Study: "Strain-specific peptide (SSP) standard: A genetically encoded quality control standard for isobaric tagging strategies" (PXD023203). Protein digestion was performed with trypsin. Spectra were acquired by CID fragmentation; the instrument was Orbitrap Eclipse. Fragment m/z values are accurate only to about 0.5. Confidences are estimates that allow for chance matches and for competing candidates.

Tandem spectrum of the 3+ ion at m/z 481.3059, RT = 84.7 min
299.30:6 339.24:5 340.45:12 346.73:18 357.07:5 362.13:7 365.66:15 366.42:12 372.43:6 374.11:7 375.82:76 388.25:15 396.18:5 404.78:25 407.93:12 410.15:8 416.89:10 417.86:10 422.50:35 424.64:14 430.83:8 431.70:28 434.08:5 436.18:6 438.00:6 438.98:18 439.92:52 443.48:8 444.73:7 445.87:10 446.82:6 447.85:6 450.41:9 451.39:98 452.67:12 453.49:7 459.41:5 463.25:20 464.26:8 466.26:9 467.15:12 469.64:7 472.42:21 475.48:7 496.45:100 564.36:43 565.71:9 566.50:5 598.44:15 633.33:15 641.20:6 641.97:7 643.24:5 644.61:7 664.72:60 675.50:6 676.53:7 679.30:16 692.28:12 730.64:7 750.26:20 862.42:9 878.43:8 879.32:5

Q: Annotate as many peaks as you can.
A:
ion	m/z
y(1)+ +K[+304.2071]	451.39
y(2)+ +L	564.36
y(3)+ +Q	692.28
y(3)++	346.73
b(3)+ +[+304.2071]-LNF	679.30
b(4)+ +A	750.26
b(4)++	375.82
b(5)+ +Q	878.43
b(5)++	439.92
b(6)++ +L	496.45
b(5)+ 13C	879.32

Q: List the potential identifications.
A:
#1 [+304.2071]-LNFAQLK[+304.2071], probability 95%

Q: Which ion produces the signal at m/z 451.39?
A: Assignment for m/z 451.39: y(1)+, i.e. the last residue (K), charge 1+.

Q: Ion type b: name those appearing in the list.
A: b3, b4, b5 and b6.

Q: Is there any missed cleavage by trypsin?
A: None.